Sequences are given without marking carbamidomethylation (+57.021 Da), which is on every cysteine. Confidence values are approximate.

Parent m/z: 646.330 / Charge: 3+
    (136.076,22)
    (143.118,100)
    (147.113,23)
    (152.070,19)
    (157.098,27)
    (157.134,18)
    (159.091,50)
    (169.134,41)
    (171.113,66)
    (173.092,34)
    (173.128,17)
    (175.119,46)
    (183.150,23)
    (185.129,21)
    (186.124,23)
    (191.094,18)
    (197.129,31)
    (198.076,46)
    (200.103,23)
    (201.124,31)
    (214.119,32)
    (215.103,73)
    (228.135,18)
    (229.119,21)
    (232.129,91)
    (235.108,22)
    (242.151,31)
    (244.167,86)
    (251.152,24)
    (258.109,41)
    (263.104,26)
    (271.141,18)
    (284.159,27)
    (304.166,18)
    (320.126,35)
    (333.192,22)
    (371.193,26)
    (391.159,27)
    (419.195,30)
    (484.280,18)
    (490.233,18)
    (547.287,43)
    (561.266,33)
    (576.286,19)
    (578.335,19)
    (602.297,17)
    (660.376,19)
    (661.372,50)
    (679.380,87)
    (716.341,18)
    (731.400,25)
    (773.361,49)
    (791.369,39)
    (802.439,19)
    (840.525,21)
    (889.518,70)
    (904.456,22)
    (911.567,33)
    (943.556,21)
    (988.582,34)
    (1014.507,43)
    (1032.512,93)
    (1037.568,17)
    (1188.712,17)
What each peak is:
y2 +NV	232.13
b2 +AV	171.11
b3 +G	228.14
b9	791.37
b10 +L	904.46
b12 +AG	1032.51
y2-H2O	214.12
y2-NH3	215.10
y4-NH3	371.19
b8-H2O	716.34
b9-H2O	773.36
b12-H2O	1014.51
a2	143.12
int. GLA	242.15
int. AAD	258.11
int. GVN	271.14
int. FGV	304.17
int. DFG	320.13
int. ADFG	391.16
int. DFGV	419.20
imm. Y	136.08
Best match: AVGQGYASGLAGIAADFGVNV (90%)
Chemical formula: C86H133N23O28
Explained intensity: 41%
Bond coverage: 6 of 20
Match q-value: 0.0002
Species: Streptomyces rimosus
Observed mass: 1935.968 Da
Order taken from the database: A1-V2, Q4-G9, A11-G12, I13-V19, N20-V21

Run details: The biological material was derived from Streptomyces rimosus subsp. rimosus. Sample details: material: cells. Peptides were generated by digestion with trypsin. Data were collected on Q Exactive HF. Processing: isotope clusters collapsed and converted to charge 1; other peaks left as measured.